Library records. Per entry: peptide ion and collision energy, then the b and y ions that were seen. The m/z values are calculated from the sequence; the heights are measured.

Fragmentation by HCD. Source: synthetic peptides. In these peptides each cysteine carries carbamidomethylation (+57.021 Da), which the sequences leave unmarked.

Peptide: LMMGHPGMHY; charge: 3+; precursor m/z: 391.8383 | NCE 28
> 182.081/13 = y1
> 245.132/5 = b2
> 302.631/9 = y5++
> 319.140/20 = y2
> 371.160/19 = y6++
> 399.671/13 = y7++
> 450.181/4 = y3
> 465.191/43 = y8++
> 507.202/8 = y4
> 530.712/33 = y9++
> 604.255/100 = y5
> 741.314/3 = y6
> 798.335/21 = y7
> 929.376/8 = y8

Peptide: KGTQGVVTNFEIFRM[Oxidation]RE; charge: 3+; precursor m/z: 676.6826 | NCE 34
> 148.060/39 = y1
> 186.124/94 = b2
> 287.171/33 = b3
> 304.162/17 = y2
> 415.230/22 = b4
> 434.229/28 = y6++
> 451.197/6 = y3
> 472.251/11 = b5
> 516.777/11 = b10++
> 571.320/33 = b6
> 629.306/11 = y9++
> 670.388/22 = b7
> 679.830/28 = y10++
> 729.364/56 = y11++
> 771.436/11 = b8
> 778.898/22 = y12++
> 789.425/6 = b14++
> 807.409/100 = y13++
> 862.943/17 = b15++
> 871.438/28 = y14++
> 885.479/17 = b9
> 921.962/22 = y15++
> 950.473/83 = y16++
> 1161.590/6 = b11

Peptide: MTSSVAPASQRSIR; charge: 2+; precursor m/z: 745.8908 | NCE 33
> 175.119/100 = y1
> 233.095/40 = b2
> 288.203/32 = y2
> 375.235/28 = y3
> 407.159/28 = b4
> 457.762/49 = y8++
> 493.281/60 = y9++
> 506.228/9 = b5
> 542.815/17 = y10++
> 577.265/13 = b6
> 586.331/19 = y11++
> 629.847/55 = y12++
> 680.371/40 = y13++
> 914.517/81 = y8
> 985.554/51 = y9
> 1084.622/9 = y10
> 1316.663/28 = b13

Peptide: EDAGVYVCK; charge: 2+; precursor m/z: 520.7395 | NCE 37
> 147.113/10 = y1
> 245.077/14 = b2
> 307.143/100 = y2
> 316.114/1 = b3
> 373.135/2 = b4
> 406.212/27 = y3
> 569.275/41 = y4
> 668.344/5 = y5
> 725.365/12 = y6
> 796.402/5 = y7
> 911.429/1 = y8

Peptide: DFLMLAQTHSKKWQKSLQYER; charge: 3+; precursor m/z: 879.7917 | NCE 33
> 175.119/22 = y1
> 263.103/99 = b2
> 376.187/100 = b3
> 467.225/8 = y3
> 507.227/20 = b4
> 595.283/9 = y4
> 619.320/5 = y9++
> 620.311/8 = b5
> 683.367/5 = y10++
> 691.348/3 = b6
> 708.367/8 = y5
> 747.415/7 = y11++
> 790.931/17 = y12++
> 795.400/33 = y6
> 857.940/5 = b14++
> 859.460/26 = y13++
> 909.984/32 = y14++
> 923.495/26 = y7
> 965.504/20 = b16++
> 974.013/19 = y15++
> 1009.532/73 = y16++
> 1051.553/21 = y8
> 1066.074/56 = y17++
> 1131.594/54 = y18++
> 1188.136/17 = y19++
> 1237.632/21 = y9
> 1365.727/10 = y10
> 1493.822/3 = y11

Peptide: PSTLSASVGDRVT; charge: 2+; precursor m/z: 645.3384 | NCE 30
> 120.066/5 = y1
> 185.092/31 = b2
> 219.134/1 = y2
> 286.140/42 = b3
> 375.235/14 = y3
> 399.224/21 = b4
> 486.256/11 = b5
> 490.262/5 = y4
> 536.275/15 = b11++
> 547.283/42 = y5
> 553.296/1 = y11++
> 557.293/7 = b6
> 585.809/18 = b12++
> 644.325/4 = b7
> 646.352/21 = y6
> 733.384/55 = y7
> 743.393/1 = b8
> 804.421/48 = y8
> 891.453/100 = y9
> 915.442/2 = b10
> 1004.537/26 = y10
> 1071.543/1 = b11
> 1105.585/31 = y11
> 1192.617/25 = y12

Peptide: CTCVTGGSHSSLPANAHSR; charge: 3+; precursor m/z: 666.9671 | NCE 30
> 175.119/4 = y1
> 262.086/34 = b2
> 376.694/27 = y7++
> 422.116/13 = b3
> 470.247/3 = y4
> 480.687/4 = b9++
> 521.185/4 = b4
> 567.719/10 = b11++
> 584.290/3 = y5
> 588.797/10 = y11++
> 655.327/10 = y6
> 660.824/4 = y13++
> 689.335/34 = y14++
> 739.858/100 = y15++
> 752.380/94 = y7
> 789.393/53 = y16++
> 865.464/5 = y8
> 869.408/93 = y17++
> 919.932/13 = y18++
> 952.496/21 = y9
> 1039.528/23 = y10
> 1247.514/3 = b12

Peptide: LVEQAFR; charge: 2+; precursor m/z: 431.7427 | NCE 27
> 175.119/7 = y1
> 213.160/28 = b2
> 322.187/7 = y2
> 325.666/1 = y5++
> 342.202/2 = b3
> 375.201/2 = y6++
> 393.224/12 = y3
> 521.283/21 = y4
> 650.326/100 = y5
> 749.394/16 = y6

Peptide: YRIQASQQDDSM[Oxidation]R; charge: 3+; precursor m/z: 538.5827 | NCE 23
> 175.119/5 = y1
> 262.610/2 = y4++
> 281.161/11 = b4++
> 316.679/25 = b5++
> 320.124/3 = y5++
> 320.172/10 = b2
> 322.154/4 = y2
> 360.195/36 = b6++
> 384.153/26 = y6++
> 409.186/20 = y3
> 424.225/34 = b7++
> 433.256/12 = b3
> 448.182/19 = y7++
> 488.254/30 = b8++
> 491.698/14 = y8++
> 524.213/42 = y4
> 545.767/11 = b9++
> 561.314/43 = b4
> 591.246/2 = y10++
> 603.281/3 = b10++
> 632.352/65 = b5
> 639.240/100 = y5
> 647.788/3 = y11++
> 719.383/43 = b6
> 767.299/75 = y6
> 847.442/31 = b7
> 895.357/11 = y7
> 975.501/2 = b8
> 982.389/3 = y8
> 1053.427/1 = y9